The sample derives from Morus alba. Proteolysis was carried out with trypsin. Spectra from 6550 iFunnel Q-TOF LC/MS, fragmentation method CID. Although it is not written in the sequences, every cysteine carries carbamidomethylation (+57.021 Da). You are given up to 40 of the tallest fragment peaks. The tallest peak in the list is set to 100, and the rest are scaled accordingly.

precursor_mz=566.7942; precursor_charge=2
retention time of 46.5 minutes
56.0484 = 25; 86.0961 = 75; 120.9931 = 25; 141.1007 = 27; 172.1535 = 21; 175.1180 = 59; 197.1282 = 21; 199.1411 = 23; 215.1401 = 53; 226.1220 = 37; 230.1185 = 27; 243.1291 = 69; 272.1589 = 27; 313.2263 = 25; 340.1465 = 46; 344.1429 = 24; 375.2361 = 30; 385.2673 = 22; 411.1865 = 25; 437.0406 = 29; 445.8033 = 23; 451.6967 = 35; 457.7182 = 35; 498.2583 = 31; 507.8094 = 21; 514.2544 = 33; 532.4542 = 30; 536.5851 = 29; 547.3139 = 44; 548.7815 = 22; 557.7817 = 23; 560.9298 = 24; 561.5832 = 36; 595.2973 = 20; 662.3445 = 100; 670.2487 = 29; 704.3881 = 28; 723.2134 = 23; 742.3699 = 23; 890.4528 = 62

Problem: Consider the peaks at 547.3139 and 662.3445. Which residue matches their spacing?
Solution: They sit 115.0306 apart, and that matches aspartate (D) (residue mass 115.0269).

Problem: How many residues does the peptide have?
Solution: 10 residues in total.

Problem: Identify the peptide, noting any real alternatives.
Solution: ELDLDTATVR
Posterior probability: 99%

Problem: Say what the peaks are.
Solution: L/I immonium (86.0961), y1 (175.1180), a2 (215.1401), b2 (243.1291), internal-ATV (272.1589), b3-H2O (340.1465), internal-DLD (344.1429), y3 (375.2361), y5 (547.3139), precursor-H2O²⁺ (557.7817), y6 (662.3445), y8 (890.4528)

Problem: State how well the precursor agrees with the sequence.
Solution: Compared with the calculated m/z (566.7959), the error amounts to -2.9 ppm.

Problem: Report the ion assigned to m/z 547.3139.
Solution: The identity of the m/z 547.3139 peak is y5: the last 5 residues (TATVR), charge 1+.

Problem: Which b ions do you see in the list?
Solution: b2.

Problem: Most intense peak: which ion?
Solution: The ion y6 accounts for m/z 662.3445: the last 6 residues (DTATVR), charge 1+.